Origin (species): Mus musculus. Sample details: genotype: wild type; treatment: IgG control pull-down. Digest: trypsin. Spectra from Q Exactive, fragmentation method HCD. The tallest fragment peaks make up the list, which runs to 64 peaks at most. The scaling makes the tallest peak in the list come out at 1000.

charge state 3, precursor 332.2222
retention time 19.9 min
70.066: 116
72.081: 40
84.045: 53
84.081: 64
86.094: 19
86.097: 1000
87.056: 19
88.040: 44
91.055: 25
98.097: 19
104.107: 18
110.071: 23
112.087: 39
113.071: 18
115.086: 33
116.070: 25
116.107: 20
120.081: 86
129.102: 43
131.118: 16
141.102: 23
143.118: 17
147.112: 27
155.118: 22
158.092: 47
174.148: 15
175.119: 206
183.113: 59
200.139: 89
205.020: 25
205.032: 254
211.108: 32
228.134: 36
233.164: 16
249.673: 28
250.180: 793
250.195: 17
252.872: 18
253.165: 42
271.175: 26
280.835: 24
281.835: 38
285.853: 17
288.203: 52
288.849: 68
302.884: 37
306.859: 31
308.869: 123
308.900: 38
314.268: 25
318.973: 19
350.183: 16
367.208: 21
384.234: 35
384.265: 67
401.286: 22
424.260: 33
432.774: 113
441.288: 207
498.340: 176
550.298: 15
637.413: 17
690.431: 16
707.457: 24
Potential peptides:
  LNIRPLLR [99%]
Modifications: none | Chemical formula: C45H83N15O10 | Error: +0.0 ppm | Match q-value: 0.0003 | Taxon: Mus musculus | Measured neutral mass: 993.645 Da | Residues whose order the peaks leave open: I3-R4
Peak annotations: imm. L/I at 86.097, y7++ at 441.288, y1 at 175.119, y4 at 498.340, imm. P at 70.066, y7-NH3++ at 432.774, a2 at 200.139, y6++ at 384.265, y2 at 288.203, y1-NH3 at 158.092, imm. R-NH3 at 112.087, b2 at 228.134, int(NIR) at 384.234, b2-NH3 at 211.108, y4++ at 249.673, y2-NH3 at 271.175, b6 at 707.457, y3 at 401.286, imm. N at 87.056, y5-NH3 at 637.413, b6-NH3 at 690.431